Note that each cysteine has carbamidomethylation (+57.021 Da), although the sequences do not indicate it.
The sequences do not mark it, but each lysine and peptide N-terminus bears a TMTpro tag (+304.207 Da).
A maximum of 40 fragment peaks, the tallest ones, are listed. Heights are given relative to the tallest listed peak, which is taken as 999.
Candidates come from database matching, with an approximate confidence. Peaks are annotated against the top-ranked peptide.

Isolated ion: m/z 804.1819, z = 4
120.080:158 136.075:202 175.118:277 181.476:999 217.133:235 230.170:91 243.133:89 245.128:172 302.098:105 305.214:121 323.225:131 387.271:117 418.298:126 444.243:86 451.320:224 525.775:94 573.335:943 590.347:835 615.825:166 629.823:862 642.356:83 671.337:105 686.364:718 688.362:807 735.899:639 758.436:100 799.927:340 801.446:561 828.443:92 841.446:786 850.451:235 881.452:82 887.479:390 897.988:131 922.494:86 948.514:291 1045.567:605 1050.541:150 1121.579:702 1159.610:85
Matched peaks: 175.118 [y(1) +R] | 387.271 [y(3) +VI] | 573.335 [y(5) +GE] | 688.362 [y(6) +N[Deamidated]] | 801.446 [y(7) +L] | 948.514 [y(8) +F] | 1045.567 [y(9) +P] | 1159.610 [y(10) +N] | 418.298 [b(1) +L] | 590.347 [b(3) +GD] | 758.436 [b(5) +PA] | 887.479 [b(6) +E] | 1050.541 [b(7) +Y] | 1121.579 [b(8) +A] | 629.823 [b(9) 2+ +H] | 686.364 [b(10) 2+ +L] | 735.899 [b(11) 2+ +V] | 799.927 [b(12) 2+ +Q] | 850.451 [b(13) 2+ +T] | 671.337 [y(6)-NH3] | 841.446 [b(13)-H2O 2+] | 897.988 [b(14)-H2O 2+] | 217.133 [int. PF-CO] | 243.133 [int. IE] | 245.128 [int. PF] | 302.098 [int. N[Deamidated]GE] | 120.080 [immonium F] | 136.075 [immonium Y] | 305.214 [intact tag]
Ranked matches:
1) LGDPAEYAHLVQTIIENPFLN[Deamidated]GEVIR: almost certain
Modified residues: deamidation on N21 | Molecular formula: C140[13C]7H230N34[15N]2O44 | Calculated mass: 3212.7042 Da | Explained intensity: 84% | Protein match: 3-hydroxyacyl-CoA dehydrogenase type-2 (Hsd17b10, O08756) | Location: 227-252 | Organism: Mus musculus | Precursor neutral mass: 3212.698 Da

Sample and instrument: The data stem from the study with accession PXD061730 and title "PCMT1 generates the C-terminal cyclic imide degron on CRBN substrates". Organisms in this study: Homo sapiens and Mus musculus. Urea lysis, reduction and alkylation, methanol-chloroform precipitation, Lys-C/trypsin digestion, TMTpro 16-plex labelling, high-pH reverse-phase fractionation into 20 pooled fractions, LC-MS/MS on an Orbitrap Eclipse. Conditions of this sample: run type: fraction series; material: hippocampus; tmt channels: wild type and Crbn knockout mice (4 each); fraction: 7. For digestion, trypsin was used. The peptide ions were fragmented by HCD; the mass spectrometer was Orbitrap Eclipse.